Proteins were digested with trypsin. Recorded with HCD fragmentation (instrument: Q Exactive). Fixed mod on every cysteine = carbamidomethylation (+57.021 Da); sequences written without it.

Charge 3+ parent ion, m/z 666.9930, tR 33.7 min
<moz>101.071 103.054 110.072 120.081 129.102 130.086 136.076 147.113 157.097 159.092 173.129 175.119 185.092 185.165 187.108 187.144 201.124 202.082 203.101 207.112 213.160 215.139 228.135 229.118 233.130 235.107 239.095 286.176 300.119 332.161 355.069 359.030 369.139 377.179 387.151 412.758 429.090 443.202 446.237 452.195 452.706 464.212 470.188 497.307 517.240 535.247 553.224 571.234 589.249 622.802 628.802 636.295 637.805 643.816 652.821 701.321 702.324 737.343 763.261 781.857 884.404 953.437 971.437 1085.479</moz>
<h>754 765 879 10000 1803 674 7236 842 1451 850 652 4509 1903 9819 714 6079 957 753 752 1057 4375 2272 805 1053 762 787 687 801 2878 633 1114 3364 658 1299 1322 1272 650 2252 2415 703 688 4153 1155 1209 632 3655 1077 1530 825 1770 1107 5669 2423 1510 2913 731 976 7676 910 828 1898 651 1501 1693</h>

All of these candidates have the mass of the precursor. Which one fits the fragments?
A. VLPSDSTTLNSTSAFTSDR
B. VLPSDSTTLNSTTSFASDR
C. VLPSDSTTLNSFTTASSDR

C (VLPSDSTTLNSFTTASSDR).

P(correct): 99%
Labelled peaks: 120.081 imm. F, 157.097 internal-PS-CO, 175.119 y1, 185.092 internal-PS, 185.165 a2, 187.144 internal-TL-CO, 202.082 internal-NS, 203.101 internal-TT, 207.112 internal-SF-CO, 213.160 b2, 215.139 internal-TL, 228.135 internal-LN, 235.107 internal-SF, 300.119 internal-PSD, 377.179 y3, 387.151 internal-PSDS, 464.212 y4, 517.240 y5-H2O, 535.247 y5, 589.249 internal-PSDSTT, 636.295 y6, 737.343 y7, 884.404 y8, 953.437 y9-H2O, 971.437 y9, 1085.479 y10